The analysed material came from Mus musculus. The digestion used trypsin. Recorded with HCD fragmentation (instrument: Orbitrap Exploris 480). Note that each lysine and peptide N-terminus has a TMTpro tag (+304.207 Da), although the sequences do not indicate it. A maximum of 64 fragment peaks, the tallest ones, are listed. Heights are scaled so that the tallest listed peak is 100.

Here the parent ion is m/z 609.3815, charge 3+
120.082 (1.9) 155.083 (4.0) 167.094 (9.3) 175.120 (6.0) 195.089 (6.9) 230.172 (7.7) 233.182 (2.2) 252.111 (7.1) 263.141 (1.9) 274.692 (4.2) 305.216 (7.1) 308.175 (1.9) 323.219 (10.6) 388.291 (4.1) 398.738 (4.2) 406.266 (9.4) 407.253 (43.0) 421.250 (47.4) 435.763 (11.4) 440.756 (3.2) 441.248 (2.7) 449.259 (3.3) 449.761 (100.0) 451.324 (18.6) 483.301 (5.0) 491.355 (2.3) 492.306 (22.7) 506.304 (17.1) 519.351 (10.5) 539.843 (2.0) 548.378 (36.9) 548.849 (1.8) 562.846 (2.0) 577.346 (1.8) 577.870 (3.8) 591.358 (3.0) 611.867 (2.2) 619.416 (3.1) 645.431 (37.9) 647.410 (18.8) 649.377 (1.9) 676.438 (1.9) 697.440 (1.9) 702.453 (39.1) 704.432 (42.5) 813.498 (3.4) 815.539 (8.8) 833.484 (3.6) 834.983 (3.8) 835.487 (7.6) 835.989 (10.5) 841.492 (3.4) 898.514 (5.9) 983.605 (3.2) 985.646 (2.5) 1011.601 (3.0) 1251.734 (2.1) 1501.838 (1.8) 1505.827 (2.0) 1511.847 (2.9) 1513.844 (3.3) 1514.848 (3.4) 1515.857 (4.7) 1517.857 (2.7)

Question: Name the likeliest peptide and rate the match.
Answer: TIQGHGLLGPPK
P(correct): 99%

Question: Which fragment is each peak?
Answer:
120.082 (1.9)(?) 155.083 (4.0)(int GP) 167.094 (9.3)(int GH-CO) 175.120 (6.0)(?) 195.089 (6.9)(int GH) 230.172 (7.7)(?) 233.182 (2.2)(?) 252.111 (7.1)(int GHG) 263.141 (1.9)(?) 274.692 (4.2)(y2²⁺) 305.216 (7.1)(tag ion) 308.175 (1.9)(int HGL) 323.219 (10.6)(y3²⁺) 388.291 (4.1)(?) 398.738 (4.2)(?) 406.266 (9.4)(b1) 407.253 (43.0)(?) 421.250 (47.4)(b5²⁺) 435.763 (11.4)(?) 440.756 (3.2)(b6-H2O²⁺) 441.248 (2.7)(b6-NH3²⁺) 449.259 (3.3)(?) 449.761 (100.0)(b6²⁺) 451.324 (18.6)(y1) 483.301 (5.0)(?) 491.355 (2.3)(a2) 492.306 (22.7)(?) 506.304 (17.1)(b7²⁺) 519.351 (10.5)(b2) 539.843 (2.0)(?) 548.378 (36.9)(y2) 548.849 (1.8)(?) 562.846 (2.0)(b8²⁺) 577.346 (1.8)(?) 577.870 (3.8)(?) 591.358 (3.0)(b9²⁺) 611.867 (2.2)(?) 619.416 (3.1)(a3) 645.431 (37.9)(y3) 647.410 (18.8)(b3) 649.377 (1.9)(?) 676.438 (1.9)(a4) 697.440 (1.9)(?) 702.453 (39.1)(y4) 704.432 (42.5)(b4) 813.498 (3.4)(a5) 815.539 (8.8)(y5) 833.484 (3.6)(?) 834.983 (3.8)(?) 835.487 (7.6)(?) 835.989 (10.5)(?) 841.492 (3.4)(b5) 898.514 (5.9)(b6) 983.605 (3.2)(a7) 985.646 (2.5)(y7) 1011.601 (3.0)(b7) 1251.734 (2.1)(?) 1501.838 (1.8)(?) 1505.827 (2.0)(?) 1511.847 (2.9)(?) 1513.844 (3.3)(?) 1514.848 (3.4)(?) 1515.857 (4.7)(?) 1517.857 (2.7)(?)

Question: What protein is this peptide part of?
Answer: Zinc finger protein 362 (Zfp362, B1ASA5), residues 176 to 187.

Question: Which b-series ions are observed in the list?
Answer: b1, b2, b3, b4, b5, b6, b7, b8 and b9.